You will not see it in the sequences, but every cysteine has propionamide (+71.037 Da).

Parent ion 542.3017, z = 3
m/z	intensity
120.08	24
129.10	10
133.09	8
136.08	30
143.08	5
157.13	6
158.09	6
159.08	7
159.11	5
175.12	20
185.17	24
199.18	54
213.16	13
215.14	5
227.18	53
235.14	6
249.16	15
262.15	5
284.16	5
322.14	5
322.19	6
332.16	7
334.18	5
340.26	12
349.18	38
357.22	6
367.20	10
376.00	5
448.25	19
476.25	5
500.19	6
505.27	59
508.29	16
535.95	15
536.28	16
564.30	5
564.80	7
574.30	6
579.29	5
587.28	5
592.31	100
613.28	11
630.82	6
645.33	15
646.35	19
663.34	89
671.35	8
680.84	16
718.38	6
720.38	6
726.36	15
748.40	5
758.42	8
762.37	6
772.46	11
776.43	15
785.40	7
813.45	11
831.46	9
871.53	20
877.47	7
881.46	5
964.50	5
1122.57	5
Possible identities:
  LLIYSASTLASGVSSR, probability 99%
Mods: none | Mass error: +0.1 ppm | Intensity explained: 60% | Backbone bonds with an ion: 13 of 15 | Measured neutral mass: 1623.883 Da
Annotated peaks:
m/z 175.12: y1
m/z 262.15: y2
m/z 349.18: y3
m/z 448.25: y4
m/z 505.27: y5
m/z 592.31: y6
m/z 663.34: y7
m/z 776.43: y8
m/z 877.47: y9
m/z 964.50: y10
m/z 1122.57: y12
m/z 227.18: b2
m/z 340.26: b3
m/z 158.09: y1-NH3
m/z 332.16: y3-NH3
m/z 574.30: y6-H2O
m/z 645.33: y7-H2O
m/z 758.42: y8-H2O
m/z 831.46: b8-H2O
m/z 199.18: a2
m/z 159.08: int SA
m/z 215.14: int TL
m/z 322.14: int YSA
m/z 136.08: imm(Y)

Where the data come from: Species of origin: Homo sapiens. The sample: strain: LX-2; material: cell lysate; treatment: TGF-β1. enzyme=trypsin. How were the spectra acquired? On Q Exactive, using HCD.